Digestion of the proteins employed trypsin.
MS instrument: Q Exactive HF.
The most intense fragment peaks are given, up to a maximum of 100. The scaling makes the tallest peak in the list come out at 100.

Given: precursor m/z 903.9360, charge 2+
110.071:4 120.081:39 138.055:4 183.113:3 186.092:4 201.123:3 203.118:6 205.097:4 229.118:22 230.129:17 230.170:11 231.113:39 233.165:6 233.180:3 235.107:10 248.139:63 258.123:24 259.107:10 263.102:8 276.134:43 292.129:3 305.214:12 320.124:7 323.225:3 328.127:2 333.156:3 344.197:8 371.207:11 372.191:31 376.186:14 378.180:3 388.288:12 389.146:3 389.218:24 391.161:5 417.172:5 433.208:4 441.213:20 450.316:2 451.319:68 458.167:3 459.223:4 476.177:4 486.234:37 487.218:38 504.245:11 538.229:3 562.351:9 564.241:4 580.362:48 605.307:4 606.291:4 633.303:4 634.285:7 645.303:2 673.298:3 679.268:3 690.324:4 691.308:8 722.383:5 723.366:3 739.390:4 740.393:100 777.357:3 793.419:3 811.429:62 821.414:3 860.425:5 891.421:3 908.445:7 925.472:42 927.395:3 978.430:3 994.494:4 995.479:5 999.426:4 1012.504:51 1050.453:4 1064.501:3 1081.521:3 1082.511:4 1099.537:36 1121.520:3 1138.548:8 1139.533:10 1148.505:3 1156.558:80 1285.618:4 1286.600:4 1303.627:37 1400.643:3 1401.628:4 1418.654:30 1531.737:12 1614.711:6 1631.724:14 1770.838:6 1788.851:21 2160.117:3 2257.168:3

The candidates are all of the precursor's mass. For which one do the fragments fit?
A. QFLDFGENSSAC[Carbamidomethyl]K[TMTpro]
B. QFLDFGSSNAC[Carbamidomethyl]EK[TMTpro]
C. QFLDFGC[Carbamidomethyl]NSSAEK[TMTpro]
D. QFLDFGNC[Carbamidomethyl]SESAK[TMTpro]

QFLDFGSSNAC[Carbamidomethyl]EK[TMTpro] (B).

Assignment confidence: 99%
Assigned peaks: 451.319 = y1+, 580.362 = y2+, 740.393 = y3+, 811.429 = y4+, 925.472 = y5+, 1012.504 = y6+, 1099.537 = y7+, 1156.558 = y8+, 1303.627 = y9+, 1418.654 = y10+, 1531.737 = y11+, 276.134 = b2+, 389.218 = b3+, 504.245 = b4+, 562.351 = y2-H2O+, 722.383 = y3-H2O+, 723.366 = y3-NH3+, 793.419 = y4-H2O+, 908.445 = y5-NH3+, 994.494 = y6-H2O+, 995.479 = y6-NH3+, 1081.521 = y7-H2O+, 1082.511 = y7-NH3+, 1138.548 = y8-H2O+, 1139.533 = y8-NH3+, 1285.618 = y9-H2O+, 1286.600 = y9-NH3+, 1400.643 = y10-H2O+, 1401.628 = y10-NH3+, 258.123 = b2-H2O+, 259.107 = b2-NH3+, 371.207 = b3-H2O+, 372.191 = b3-NH3+, 486.234 = b4-H2O+, 487.218 = b4-NH3+, 633.303 = b5-H2O+, 634.285 = b5-NH3+, 690.324 = b6-H2O+, 691.308 = b6-NH3+, 777.357 = b7-H2O+, 978.430 = b9-H2O+, 1050.453 = b10-NH3+, 248.139 = a2+, 201.123 = int(LD-CO), 205.097 = int(FG), 229.118 = int(LD), 235.107 = int(DF-CO), 263.102 = int(DF), 292.129 = int(FGS), 320.124 = int(DFG), 376.186 = int(FLD), 433.208 = int(LDFG), 120.081 = Imm-F, 305.214 = tag ion